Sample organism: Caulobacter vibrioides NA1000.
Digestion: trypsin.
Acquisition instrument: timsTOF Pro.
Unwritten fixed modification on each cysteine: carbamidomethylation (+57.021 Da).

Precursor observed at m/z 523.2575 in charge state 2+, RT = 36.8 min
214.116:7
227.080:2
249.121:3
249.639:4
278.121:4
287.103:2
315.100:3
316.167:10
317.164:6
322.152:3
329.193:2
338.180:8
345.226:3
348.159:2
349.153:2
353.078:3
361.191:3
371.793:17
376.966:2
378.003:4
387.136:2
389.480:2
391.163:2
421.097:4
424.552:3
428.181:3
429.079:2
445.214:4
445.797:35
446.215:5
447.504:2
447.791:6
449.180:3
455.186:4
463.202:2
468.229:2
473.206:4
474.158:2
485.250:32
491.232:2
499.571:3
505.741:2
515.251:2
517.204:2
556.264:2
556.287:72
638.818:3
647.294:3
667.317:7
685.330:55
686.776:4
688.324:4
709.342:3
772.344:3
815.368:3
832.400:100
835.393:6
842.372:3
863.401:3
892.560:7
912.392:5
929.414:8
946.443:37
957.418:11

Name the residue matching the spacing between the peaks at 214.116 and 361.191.
Peak-to-peak difference 147.075; matches phenylalanine (F), residue mass 147.068.

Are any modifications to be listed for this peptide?
No modification to report.

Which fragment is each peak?
214.116 b2
338.180 y2
361.191 b3
391.163 internal-NFE
468.229 y3-NH3
473.206 b4-NH3
485.250 y3
556.287 y4
667.317 y5-H2O
685.330 y5
815.368 y6-NH3
832.400 y6
929.414 y7-NH3
946.443 y7

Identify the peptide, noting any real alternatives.
VNFEAFYR
Assignment confidence: confident, 99%

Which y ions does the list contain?
y2, y3, y4, y5, y6 and y7.

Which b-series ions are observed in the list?
b2 and b3.

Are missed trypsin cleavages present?
It has none.